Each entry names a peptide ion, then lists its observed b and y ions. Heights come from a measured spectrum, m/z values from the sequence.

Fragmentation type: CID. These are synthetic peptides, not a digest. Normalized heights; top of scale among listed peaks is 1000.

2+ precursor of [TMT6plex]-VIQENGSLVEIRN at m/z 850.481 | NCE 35
<pre>
289.162 ... 40 [y(2)+]
329.239 ... 420 [b(1)+]
372.224 ... 10 [y(6)++]
402.246 ... 580 [y(3)+]
442.323 ... 340 [b(2)+]
444.251 ... 20 [y(8)++]
501.272 ... 20 [y(9)++]
531.289 ... 150 [y(4)+]
565.794 ... 20 [y(10)++]
570.381 ... 320 [b(3)+]
629.823 ... 20 [y(11)++]
630.357 ... 120 [y(5)+]
686.365 ... 80 [y(12)++]
699.424 ... 430 [b(4)+]
743.441 ... 220 [y(6)+]
784.454 ... 1000 [b(12)++]
813.467 ... 250 [b(5)+]
830.473 ... 80 [y(7)+]
870.488 ... 100 [b(6)+]
887.495 ... 230 [y(8)+]
957.520 ... 230 [b(7)+]
1001.537 ... 550 [y(9)+]
1070.604 ... 340 [b(8)+]
1130.580 ... 350 [y(10)+]
1169.673 ... 390 [b(9)+]
1258.639 ... 500 [y(11)+]
1298.715 ... 920 [b(10)+]
1371.723 ... 790 [y(12)+]
1411.799 ... 110 [b(11)+]
</pre>

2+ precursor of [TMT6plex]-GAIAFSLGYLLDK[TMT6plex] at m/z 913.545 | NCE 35
<pre>
287.192 ... 90 [b(1)+]
358.229 ... 330 [b(2)+]
376.276 ... 1000 [y(1)+]
471.313 ... 480 [b(3)+]
491.303 ... 230 [y(2)+]
542.350 ... 600 [b(4)+]
569.339 ... 10 [y(8)++]
604.387 ... 220 [y(3)+]
689.418 ... 400 [b(5)+]
717.471 ... 330 [y(4)+]
734.934 ... 10 [y(11)++]
776.450 ... 720 [b(6)+]
880.534 ... 240 [y(5)+]
889.534 ... 420 [b(7)+]
937.556 ... 670 [y(6)+]
946.556 ... 260 [b(8)+]
1050.640 ... 290 [y(7)+]
1109.619 ... 280 [b(9)+]
1137.672 ... 510 [y(8)+]
1222.703 ... 210 [b(10)+]
1284.740 ... 410 [y(9)+]
1335.787 ... 170 [b(11)+]
1355.777 ... 460 [y(10)+]
1450.814 ... 810 [b(12)+]
1468.861 ... 170 [y(11)+]
1539.898 ... 50 [y(12)+]
</pre>

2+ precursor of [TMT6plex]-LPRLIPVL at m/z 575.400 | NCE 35
<pre>
231.170 ... 40 [y(2)+]
328.223 ... 260 [y(3)+]
343.254 ... 290 [b(1)+]
355.250 ... 130 [b(4)++]
404.276 ... 20 [y(7)++]
411.792 ... 520 [b(5)++]
441.307 ... 40 [y(4)+]
460.318 ... 440 [b(6)++]
509.852 ... 1000 [b(7)++]
554.391 ... 50 [y(5)+]
596.408 ... 40 [b(3)+]
709.492 ... 50 [b(4)+]
710.492 ... 20 [y(6)+]
807.545 ... 690 [y(7)+]
822.576 ... 410 [b(5)+]
1018.697 ... 60 [b(7)+]
</pre>

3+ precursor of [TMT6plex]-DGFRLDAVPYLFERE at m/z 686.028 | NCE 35
<pre>
304.162 ... 70 [y(2)+]
345.197 ... 100 [b(1)+]
353.198 ... 160 [b(4)++]
402.219 ... 40 [b(2)+]
409.740 ... 30 [b(5)++]
433.204 ... 20 [y(3)+]
467.253 ... 1000 [b(6)++]
477.240 ... 60 [y(7)++]
502.772 ... 200 [b(7)++]
549.287 ... 70 [b(3)+]
552.306 ... 390 [b(8)++]
580.273 ... 60 [y(4)+]
600.832 ... 70 [b(9)++]
693.357 ... 90 [y(5)+]
705.388 ... 10 [b(4)+]
738.906 ... 370 [b(11)++]
812.440 ... 190 [b(12)++]
856.420 ... 470 [y(6)+]
876.962 ... 310 [b(13)++]
933.499 ... 30 [b(6)+]
953.473 ... 520 [y(7)+]
955.012 ... 70 [b(14)++]
1004.536 ... 30 [b(7)+]
1052.541 ... 70 [y(8)+]
1103.605 ... 80 [b(8)+]
1123.578 ... 430 [y(9)+]
1238.605 ... 20 [y(10)+]
1351.689 ... 30 [y(11)+]
1363.721 ... 10 [b(10)+]
</pre>

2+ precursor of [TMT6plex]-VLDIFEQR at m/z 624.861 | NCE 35
<pre>
303.178 ... 490 [y(2)+]
329.239 ... 140 [b(1)+]
432.220 ... 20 [y(3)+]
442.323 ... 80 [b(2)+]
460.745 ... 20 [y(7)++]
557.350 ... 1000 [b(3)+]
579.289 ... 30 [y(4)+]
670.434 ... 190 [b(4)+]
692.373 ... 890 [y(5)+]
807.400 ... 100 [y(6)+]
817.502 ... 200 [b(5)+]
920.484 ... 210 [y(7)+]
946.545 ... 680 [b(6)+]
1074.603 ... 80 [b(7)+]
</pre>

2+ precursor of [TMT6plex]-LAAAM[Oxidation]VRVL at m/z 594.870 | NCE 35
<pre>
231.170 ... 70 [y(2)+]
343.254 ... 220 [b(1)+]
352.710 ... 50 [y(6)++]
387.271 ... 70 [y(3)+]
414.291 ... 130 [b(2)+]
479.789 ... 480 [b(7)++]
485.328 ... 170 [b(3)+]
486.340 ... 70 [y(4)+]
529.323 ... 1000 [b(8)++]
556.366 ... 160 [b(4)+]
633.375 ... 30 [y(5)+]
703.401 ... 140 [b(5)+]
704.412 ... 130 [y(6)+]
775.449 ... 160 [y(7)+]
802.469 ... 190 [b(6)+]
846.487 ... 240 [y(8)+]
958.571 ... 120 [b(7)+]
</pre>